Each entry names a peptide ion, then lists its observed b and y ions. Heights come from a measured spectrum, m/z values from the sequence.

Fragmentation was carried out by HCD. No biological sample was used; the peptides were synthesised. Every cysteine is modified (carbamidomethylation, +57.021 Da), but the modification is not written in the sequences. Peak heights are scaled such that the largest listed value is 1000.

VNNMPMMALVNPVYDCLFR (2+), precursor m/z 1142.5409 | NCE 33
(175.119 572) = y1,(214.119 873) = b2,(328.162 996) = b3,(595.302 795) = y4
(710.329 268) = y5,(1069.514 776) = y8,(1183.556 1000) = y9,(1282.625 558) = y10
(1395.709 388) = y11,(1466.746 453) = y12,(1597.786 213) = y13,(1825.880 584) = y15

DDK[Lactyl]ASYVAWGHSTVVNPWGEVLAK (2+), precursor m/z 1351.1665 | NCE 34
(147.113 655) = y1,(218.150 273) = y2,(331.234 311) = y3,(430.302 260) = y4
(431.177 767) = b3,(502.214 537) = b4,(589.246 258) = b5,(616.366 308) = y6
(899.499 1000) = y8,(1013.541 497) = y9,(1593.838 379) = y15,(1802.834 255) = b16

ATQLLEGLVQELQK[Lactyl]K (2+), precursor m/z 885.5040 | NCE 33
(147.113 156) = y1,(173.092 85) = b2,(301.151 932) = b3,(347.229 545) = y2
(414.235 685) = b4,(475.287 305) = y3,(527.319 180) = b5,(588.372 425) = y4
(622.348 19) = y10++,(656.361 41) = b6,(713.383 127) = b7,(717.414 254) = y5
(812.451 29) = b14++,(826.467 89) = b8,(845.473 438) = y6,(944.541 541) = y7
(1057.625 203) = y8,(1114.647 1000) = y9,(1182.636 42) = b11,(1243.689 885) = y10
(1356.773 677) = y11,(1469.857 192) = y12

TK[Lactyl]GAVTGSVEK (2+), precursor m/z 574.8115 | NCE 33
(147.113 117) = y1,(276.155 53) = y2,(302.171 313) = b2,(310.666 80) = y6++
(359.193 197) = b3,(360.200 39) = y7++,(375.224 38) = y3,(430.230 68) = b4
(462.256 39) = y4,(519.277 91) = y5,(524.288 86) = y10++,(529.298 30) = b5
(620.325 576) = y6,(687.367 32) = b7,(719.393 136) = y7,(774.399 11) = b8
(790.430 125) = y8,(847.452 1000) = y9,(1047.568 31) = y10

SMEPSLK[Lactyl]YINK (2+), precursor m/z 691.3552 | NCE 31
(147.113 324) = y1,(219.080 1000) = b2,(261.156 377) = y2,(348.122 142) = b3
(374.240 145) = y3,(423.207 65) = b7++,(445.175 25) = b4,(469.271 14) = y7++
(517.798 613) = y8++,(537.303 411) = y4,(561.281 12) = b9++,(618.302 8) = b10++
(645.291 39) = b6,(737.419 258) = y5,(845.407 2) = b7,(850.503 170) = y6
(937.535 221) = y7,(1008.471 6) = b8,(1034.588 977) = y8,(1163.631 110) = y9

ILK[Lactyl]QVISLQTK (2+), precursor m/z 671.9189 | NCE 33
(147.113 316) = y1,(227.175 307) = b2,(248.160 314) = y2,(376.219 305) = y3
(427.292 521) = b3,(489.303 246) = y4,(555.350 117) = b4,(558.835 207) = y9++
(576.335 934) = y5,(615.377 47) = y10++,(654.419 152) = b5,(689.419 910) = y6
(788.488 1000) = y7,(916.546 938) = y8,(1116.662 756) = y9,(1229.746 99) = y10

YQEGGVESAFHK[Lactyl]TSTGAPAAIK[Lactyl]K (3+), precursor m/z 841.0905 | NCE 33
(147.113 310) = y1,(292.129 979) = b2,(347.229 1000) = y2,(421.172 184) = b3
(460.313 168) = y3,(531.350 180) = y4,(699.440 648) = y6,(727.404 159) = y13++
(770.477 112) = y7,(827.499 145) = y8,(879.973 93) = y16++,(928.546 158) = y9
(944.494 140) = y17++,(994.028 92) = y18++,(1015.578 216) = y10,(1051.050 421) = y20++
(1115.571 696) = y21++,(1116.626 409) = y11,(1316.742 277) = y12,(1453.801 183) = y13
(1600.869 105) = y14